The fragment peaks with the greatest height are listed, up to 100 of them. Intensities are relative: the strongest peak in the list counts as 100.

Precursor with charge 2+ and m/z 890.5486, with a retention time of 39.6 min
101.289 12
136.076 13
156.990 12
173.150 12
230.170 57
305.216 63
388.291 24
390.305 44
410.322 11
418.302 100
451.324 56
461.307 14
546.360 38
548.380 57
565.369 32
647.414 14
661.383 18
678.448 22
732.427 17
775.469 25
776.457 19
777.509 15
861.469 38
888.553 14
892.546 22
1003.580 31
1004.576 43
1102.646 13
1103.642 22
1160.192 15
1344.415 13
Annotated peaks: y1 451.324, y2 565.369, y3 678.448, y4 777.509, y5 892.546, b1 418.302, b2 546.360, b3 647.414, b4 775.469, b5 888.553, b6 1003.580, b7 1102.646, a1 390.305, cleaved tag 305.216
Ranking:
* (+304.21)-IQTQIDVINK(+304.21), 99%
Mods: a TMTpro tag on the N-terminus and a TMTpro tag on K10 | Formula: C67[13C]14H140N16[15N]4O23 | Mass error: +4.2 ppm | Explained intensity: 55% | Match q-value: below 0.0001 | Protein: Calcium-transporting ATPase (Atp2b4, E9Q828) | Measured neutral mass: 1779.083 Da

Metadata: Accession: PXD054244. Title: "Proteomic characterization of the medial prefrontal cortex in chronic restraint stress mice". The analysed material came from Mus musculus. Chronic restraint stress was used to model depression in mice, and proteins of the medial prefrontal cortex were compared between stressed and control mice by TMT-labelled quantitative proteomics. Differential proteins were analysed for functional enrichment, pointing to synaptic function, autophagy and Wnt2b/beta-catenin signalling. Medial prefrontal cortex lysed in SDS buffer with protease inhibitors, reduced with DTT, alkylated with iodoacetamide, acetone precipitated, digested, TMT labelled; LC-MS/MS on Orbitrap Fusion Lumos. Sample details: material: medial prefrontal cortex. The proteins had been digested by trypsin. MS used: Orbitrap Fusion Lumos.